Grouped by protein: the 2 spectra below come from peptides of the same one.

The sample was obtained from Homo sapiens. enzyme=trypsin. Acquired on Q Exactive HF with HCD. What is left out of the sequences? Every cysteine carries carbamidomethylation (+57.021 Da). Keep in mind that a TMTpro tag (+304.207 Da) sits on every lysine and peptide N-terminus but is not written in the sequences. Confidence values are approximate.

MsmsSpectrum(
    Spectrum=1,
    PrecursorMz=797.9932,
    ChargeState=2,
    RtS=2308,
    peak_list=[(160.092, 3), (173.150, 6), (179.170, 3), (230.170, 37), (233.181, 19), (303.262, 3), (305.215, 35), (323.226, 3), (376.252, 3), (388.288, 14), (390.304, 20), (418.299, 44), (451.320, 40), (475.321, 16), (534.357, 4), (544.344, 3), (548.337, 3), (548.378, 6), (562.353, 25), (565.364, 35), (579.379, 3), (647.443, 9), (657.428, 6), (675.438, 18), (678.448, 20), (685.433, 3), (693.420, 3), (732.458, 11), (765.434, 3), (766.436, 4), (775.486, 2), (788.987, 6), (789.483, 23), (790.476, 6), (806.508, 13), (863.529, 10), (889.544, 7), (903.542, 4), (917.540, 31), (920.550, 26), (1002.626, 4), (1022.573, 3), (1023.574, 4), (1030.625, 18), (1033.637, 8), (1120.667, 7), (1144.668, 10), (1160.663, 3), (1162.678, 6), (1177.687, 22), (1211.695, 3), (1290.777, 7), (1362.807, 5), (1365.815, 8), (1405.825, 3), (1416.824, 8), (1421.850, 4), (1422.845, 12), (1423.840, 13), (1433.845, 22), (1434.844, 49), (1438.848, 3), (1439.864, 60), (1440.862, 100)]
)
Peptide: LGSLGGQINK
How sure: high, 99%
What each peak is: 451.320 -> y1; 565.364 -> y2; 678.448 -> y3; 806.508 -> y4; 863.529 -> y5; 920.550 -> y6; 1033.637 -> y7; 1120.667 -> y8; 1177.687 -> y9; 418.299 -> b1; 475.321 -> b2; 562.353 -> b3; 675.438 -> b4; 732.458 -> b5; 789.483 -> b6; 917.540 -> b7; 1030.625 -> b8; 1144.668 -> b9; 548.337 -> y2-NH3; 1160.663 -> y9-NH3; 544.344 -> b3-H2O; 657.428 -> b4-H2O; 390.304 -> a1; 534.357 -> a3; 647.443 -> a4; 889.544 -> a7; 1002.626 -> a8; 788.987 -> precursor-H2O++; 305.215 -> intact tag

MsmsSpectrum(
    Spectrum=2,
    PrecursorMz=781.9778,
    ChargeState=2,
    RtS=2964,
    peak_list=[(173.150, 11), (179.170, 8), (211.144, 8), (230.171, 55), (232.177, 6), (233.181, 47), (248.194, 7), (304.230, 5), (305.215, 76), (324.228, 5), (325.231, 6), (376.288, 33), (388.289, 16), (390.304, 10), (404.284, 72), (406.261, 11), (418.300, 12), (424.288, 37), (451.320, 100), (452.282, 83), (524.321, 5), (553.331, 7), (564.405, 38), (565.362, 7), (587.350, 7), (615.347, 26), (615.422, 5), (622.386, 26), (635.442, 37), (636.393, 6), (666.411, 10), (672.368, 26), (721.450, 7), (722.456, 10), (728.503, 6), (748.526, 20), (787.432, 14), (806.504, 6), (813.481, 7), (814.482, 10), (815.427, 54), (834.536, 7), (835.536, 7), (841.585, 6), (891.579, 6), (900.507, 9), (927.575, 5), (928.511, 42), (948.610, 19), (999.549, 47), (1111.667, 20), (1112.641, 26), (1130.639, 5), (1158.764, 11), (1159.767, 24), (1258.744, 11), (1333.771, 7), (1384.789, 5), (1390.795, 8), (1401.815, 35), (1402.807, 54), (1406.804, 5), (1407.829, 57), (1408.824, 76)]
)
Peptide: FYGE(+14.02)LALK
How sure: fairly high, 90%
What each peak is: 451.320 -> y1; 564.405 -> y2; 635.442 -> y3; 748.526 -> y4; 891.579 -> y5; 948.610 -> y6; 1111.667 -> y7; 452.282 -> b1; 615.347 -> b2; 672.368 -> b3; 815.427 -> b4; 928.511 -> b5; 999.549 -> b6; 1112.641 -> b7; 424.288 -> a1; 587.350 -> a2; 787.432 -> a4; 305.215 -> intact tag

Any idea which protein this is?
DNA-dependent protein kinase catalytic subunit (PRKDC, P78527).